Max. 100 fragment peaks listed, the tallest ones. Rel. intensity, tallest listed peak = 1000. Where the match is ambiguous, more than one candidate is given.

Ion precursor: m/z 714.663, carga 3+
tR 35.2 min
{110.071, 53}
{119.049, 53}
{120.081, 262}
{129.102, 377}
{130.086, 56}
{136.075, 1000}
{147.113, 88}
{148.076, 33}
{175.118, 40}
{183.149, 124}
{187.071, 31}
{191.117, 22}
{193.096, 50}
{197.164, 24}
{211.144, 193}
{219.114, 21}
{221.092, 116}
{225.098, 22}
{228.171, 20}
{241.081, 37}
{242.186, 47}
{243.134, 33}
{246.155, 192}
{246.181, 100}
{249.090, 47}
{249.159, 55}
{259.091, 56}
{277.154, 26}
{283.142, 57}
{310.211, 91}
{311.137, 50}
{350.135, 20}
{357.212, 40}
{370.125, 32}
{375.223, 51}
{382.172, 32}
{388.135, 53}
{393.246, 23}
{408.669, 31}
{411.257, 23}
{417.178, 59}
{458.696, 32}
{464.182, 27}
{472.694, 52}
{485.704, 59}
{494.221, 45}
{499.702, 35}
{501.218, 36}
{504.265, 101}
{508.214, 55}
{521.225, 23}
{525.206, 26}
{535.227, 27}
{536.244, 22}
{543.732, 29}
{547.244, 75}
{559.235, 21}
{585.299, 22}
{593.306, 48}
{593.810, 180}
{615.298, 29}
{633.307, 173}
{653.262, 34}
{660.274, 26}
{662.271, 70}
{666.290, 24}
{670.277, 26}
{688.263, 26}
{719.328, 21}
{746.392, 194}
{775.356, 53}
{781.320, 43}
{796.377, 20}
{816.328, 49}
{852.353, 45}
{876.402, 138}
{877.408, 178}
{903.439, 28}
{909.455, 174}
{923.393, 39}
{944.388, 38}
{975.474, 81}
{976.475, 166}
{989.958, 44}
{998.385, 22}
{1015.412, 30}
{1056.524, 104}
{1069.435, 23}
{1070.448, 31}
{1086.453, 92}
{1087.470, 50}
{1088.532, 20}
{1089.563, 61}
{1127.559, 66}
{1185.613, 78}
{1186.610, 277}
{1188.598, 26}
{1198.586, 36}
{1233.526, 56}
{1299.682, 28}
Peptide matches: {"YGENSHQQAAFYIEEEVK": 0.99}
Modifications: none | Bond coverage: 15 of 17 | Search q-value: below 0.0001 | Measured neutral mass: 2140.967 Da | Residues the ladder does not order: N4-H6
Assigned peaks:
imm. H 110.07
imm. F 120.08
y1-H2O+ 129.10
y1-NH3+ 130.09
imm. Y 136.08
y1+ 147.11
internal GE 187.07
internal AF-CO 191.12
a2+ 193.10
internal AF 219.11
b2+ 221.09
internal SH 225.10
y2-H2O+ 228.17
internal EE-H2O 241.08
internal IE 243.13
y2+ 246.18
internal YI-CO 249.16
internal EE 259.09
internal YI 277.15
internal FY-CO 283.14
internal FY 311.14
b3+ 350.14
y3-H2O+ 357.21
internal EEE-H2O 370.13
y3+ 375.22
internal EEE 388.14
b7++ 408.67
b8++ 472.69
b9-NH3++ 499.70
internal IEEE 501.22
y4+ 504.27
b9++ 508.21
b10++ 543.73
y5-H2O+ 615.30
y5+ 633.31
a6+ 660.27
b6+ 688.26
y6+ 746.39
b7+ 816.33
y7+ 909.46
b8+ 944.39
y17++ 989.96
b9-NH3+ 998.39
b9+ 1015.41
y8+ 1056.52
b10-NH3+ 1069.44
b10-NH3+ isotope 1070.45
b10+ 1086.45
y9+ 1127.56
y10+ 1198.59
b11+ 1233.53

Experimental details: The protease here was trypsin. Spectra from Q Exactive, fragmentation method HCD.